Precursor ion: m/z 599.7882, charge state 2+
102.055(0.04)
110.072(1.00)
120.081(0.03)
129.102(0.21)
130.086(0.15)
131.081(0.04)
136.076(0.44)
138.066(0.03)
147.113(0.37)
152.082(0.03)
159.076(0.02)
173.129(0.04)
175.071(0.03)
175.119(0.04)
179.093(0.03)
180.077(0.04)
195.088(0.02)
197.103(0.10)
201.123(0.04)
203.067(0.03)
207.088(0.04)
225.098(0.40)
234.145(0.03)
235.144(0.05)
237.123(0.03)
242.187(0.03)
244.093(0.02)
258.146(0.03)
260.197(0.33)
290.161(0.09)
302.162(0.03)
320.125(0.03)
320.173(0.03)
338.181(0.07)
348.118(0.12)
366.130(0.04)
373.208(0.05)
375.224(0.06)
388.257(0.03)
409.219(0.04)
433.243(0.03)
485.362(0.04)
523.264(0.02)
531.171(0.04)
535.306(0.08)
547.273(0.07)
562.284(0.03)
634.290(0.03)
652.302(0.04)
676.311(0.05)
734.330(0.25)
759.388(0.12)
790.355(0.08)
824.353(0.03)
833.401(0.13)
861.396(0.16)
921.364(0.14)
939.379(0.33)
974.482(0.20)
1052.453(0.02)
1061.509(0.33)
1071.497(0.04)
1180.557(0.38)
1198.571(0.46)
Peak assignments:
ion	m/z
y1	147.113
y2	260.197
y3	375.224
y5	547.273
y6	676.311
y7	790.355
y8	861.396
y9	974.482
y10	1061.509
b2	225.098
b3	338.181
b4	409.219
b5	523.264
b6	652.302
b8	824.353
b9	939.379
b10	1052.453
y1-H2O	129.102
y1-NH3	130.086
y2-H2O	242.187
b2-H2O	207.088
b3-H2O	320.173
b6-H2O	634.290
b9-H2O	921.364
a2	197.103
parent	1198.571
SI-CO internal	173.129
SI internal	201.123
NE internal	244.093
immonium E	102.055
immonium H	110.072
Candidate: HSIANEGDDIK, probability 99%
Modifications: none; Calculated monoisotopic mass: 1197.5626 Da; Cleavages seen: 9 of 10; Protein: Titin isoform X1 (ttn.1, A0AC58GHJ4); Residues: 25914-25924; Protein's organism: Danio rerio; Observed mass: 1197.562 Da

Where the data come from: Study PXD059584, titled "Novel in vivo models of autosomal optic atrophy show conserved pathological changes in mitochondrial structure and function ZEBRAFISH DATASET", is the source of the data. The origin of the sample is Danio rerio. The sample: material: larval heads. The proteins were cleaved with trypsin. For these measurements the instrument was Q Exactive. Fragments with a clear isotope pattern were recalculated as singly charged ions.